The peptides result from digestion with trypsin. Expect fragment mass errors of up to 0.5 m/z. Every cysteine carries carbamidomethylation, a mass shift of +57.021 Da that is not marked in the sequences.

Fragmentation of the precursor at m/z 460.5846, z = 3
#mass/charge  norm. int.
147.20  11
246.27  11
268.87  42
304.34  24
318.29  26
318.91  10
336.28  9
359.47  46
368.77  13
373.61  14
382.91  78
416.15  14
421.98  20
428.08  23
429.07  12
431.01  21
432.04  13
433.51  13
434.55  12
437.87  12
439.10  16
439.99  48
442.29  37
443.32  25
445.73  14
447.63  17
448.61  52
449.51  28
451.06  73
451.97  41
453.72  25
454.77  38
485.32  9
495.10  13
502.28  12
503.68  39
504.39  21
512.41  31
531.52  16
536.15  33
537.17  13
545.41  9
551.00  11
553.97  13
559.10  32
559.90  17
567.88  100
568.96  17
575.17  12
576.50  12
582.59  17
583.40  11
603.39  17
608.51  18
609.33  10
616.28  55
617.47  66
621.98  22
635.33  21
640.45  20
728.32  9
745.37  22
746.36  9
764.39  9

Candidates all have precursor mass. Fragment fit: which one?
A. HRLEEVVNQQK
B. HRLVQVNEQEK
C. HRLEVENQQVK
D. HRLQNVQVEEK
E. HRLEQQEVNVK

C, that is, HRLEVENQQVK. Matched b and y fragment ions: 9 for A, 6 for B, 17 for C, 5 for D and 7 for E.

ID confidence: confident
Ion assignments: 147.20 y1+ +K | 246.27 y2+ +V | 502.28 y4+ +QQ | 616.28 y5+ +N | 745.37 y6+ +E | 621.98 y10++ | 536.15 b4+ | 268.87 b4++ | 635.33 b5+ +V | 318.29 b5++ | 764.39 b6+ +E | 382.91 b6++ | 439.99 b7++ +N | 503.68 b8++ +Q | 567.88 b9++ +Q | 617.47 b10++ +V | 454.77 prec-H2O+++ | 537.17 b4+ isotope | 746.36 y6+ isotope